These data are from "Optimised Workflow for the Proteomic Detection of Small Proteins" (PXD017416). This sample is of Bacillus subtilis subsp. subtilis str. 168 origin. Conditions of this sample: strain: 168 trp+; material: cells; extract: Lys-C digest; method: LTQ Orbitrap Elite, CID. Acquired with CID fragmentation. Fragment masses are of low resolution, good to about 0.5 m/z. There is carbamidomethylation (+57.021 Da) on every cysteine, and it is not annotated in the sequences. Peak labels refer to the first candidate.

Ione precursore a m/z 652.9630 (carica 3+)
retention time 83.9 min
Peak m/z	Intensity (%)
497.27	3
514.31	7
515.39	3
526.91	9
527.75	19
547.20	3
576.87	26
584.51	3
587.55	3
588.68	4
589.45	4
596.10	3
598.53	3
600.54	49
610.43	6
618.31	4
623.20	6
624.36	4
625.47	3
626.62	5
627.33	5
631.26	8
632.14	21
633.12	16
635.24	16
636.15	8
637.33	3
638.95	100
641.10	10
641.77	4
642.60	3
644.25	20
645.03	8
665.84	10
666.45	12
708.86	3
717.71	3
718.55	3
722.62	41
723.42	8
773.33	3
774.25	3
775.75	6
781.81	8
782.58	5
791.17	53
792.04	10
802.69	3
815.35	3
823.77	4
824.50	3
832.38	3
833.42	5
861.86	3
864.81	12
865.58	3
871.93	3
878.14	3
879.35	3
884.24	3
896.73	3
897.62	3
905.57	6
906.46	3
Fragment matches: {"y8++": 526.91, "y10++": 665.84, "y11++": 722.62, "y12++": 791.17, "y12+++": 527.75, "y13++": 864.81, "y13+++": 576.87, "y14+++": 600.54, "b4+": 514.31, "b7+": 905.57, "b4+ 13C": 515.39, "b7+ 13C": 906.46}
First choice: [+43.0058]-DAFHIYDRDEQETFK - 0.75
Precursor neutral mass: 1955.867 Da